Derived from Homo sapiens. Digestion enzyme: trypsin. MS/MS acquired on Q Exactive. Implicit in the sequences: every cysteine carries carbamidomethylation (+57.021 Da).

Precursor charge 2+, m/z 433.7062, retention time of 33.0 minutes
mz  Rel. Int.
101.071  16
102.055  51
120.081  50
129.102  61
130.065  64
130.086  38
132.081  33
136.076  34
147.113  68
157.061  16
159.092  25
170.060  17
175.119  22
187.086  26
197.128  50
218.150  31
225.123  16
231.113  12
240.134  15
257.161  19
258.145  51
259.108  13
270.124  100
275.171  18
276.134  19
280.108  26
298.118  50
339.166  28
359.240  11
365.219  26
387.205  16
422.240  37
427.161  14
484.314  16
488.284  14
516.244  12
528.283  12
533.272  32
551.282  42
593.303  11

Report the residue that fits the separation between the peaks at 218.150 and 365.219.
The separation is 147.069, consistent with phenylalanine (F) at residue mass 147.068.

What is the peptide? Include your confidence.
WEDAFAK (almost certain)

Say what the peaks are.
  147.113 y1
  129.102 y1-H2O
  102.055 immonium E
  120.081 immonium F
  298.118 b2-H2O
  551.282 y5
  130.086 y1-NH3
  533.272 y5-H2O
  218.150 y2
  365.219 y3
  159.092 immonium W

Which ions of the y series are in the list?
y1, y2, y3 and y5.

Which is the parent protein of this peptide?
Protein strawberry notch homolog 2 (SBNO2, Q9Y2G9), residues 1050 to 1056.

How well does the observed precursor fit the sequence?
By calculation the m/z is 433.7058, which means an error of +1.0 ppm.

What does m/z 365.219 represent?
What appears at m/z 365.219 is y3, namely the last 3 residues (FAK), charge 1+.